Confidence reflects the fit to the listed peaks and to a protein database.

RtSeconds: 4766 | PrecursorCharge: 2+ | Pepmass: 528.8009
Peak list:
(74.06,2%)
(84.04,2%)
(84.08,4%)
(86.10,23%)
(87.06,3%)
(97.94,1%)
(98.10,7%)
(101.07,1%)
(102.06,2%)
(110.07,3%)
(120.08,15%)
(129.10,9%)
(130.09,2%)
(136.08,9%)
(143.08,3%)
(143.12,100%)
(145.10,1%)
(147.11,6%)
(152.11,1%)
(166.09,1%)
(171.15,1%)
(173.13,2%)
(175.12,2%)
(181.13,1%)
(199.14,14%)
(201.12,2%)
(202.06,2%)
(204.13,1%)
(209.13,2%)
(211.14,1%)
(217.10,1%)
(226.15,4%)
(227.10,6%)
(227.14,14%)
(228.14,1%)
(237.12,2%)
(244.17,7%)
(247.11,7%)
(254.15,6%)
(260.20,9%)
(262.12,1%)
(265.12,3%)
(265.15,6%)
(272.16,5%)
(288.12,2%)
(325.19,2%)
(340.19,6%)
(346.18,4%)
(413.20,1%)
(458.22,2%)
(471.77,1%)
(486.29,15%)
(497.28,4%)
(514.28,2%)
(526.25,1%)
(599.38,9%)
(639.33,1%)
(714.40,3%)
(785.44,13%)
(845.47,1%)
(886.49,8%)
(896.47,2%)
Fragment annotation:
147.11,y1 +K
260.20,y2 +L
486.29,y4 +PE
599.38,y5 +L
714.40,y6 +D
785.44,y7 +A
886.49,y8 +T
272.16,b2 +(+57.02)-LT
458.22,b4 +AD
129.10,y1-18
130.09,y1-17
254.15,b2-18
325.19,b3-18
143.12,a1
244.17,a2
211.14,internal LP
227.10,internal PE
288.12,internal TAD
340.19,internal LPE
74.06,immonium T
84.04,immonium E-18
84.08,immonium K-17
86.10,immonium L/I
102.06,immonium E
Match: (+57.02)-LTADLPELK
ID confidence: fairly confident, 85%
Mods: carbamidomethylation on the N-terminus | Share of listed intensity explained: 65% | Bonds covered: 7 of 8 | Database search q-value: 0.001 | Source protein: Vitellogenin (NEMVEDRAFT_v1g205229, A7S177) | Position in protein: 1184-1192

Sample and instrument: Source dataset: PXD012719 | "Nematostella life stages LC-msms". The origin of the sample is Nematostella vectensis. For digestion, trypsin was used. Peptides were fragmented with HCD and the spectra were recorded on Q Exactive.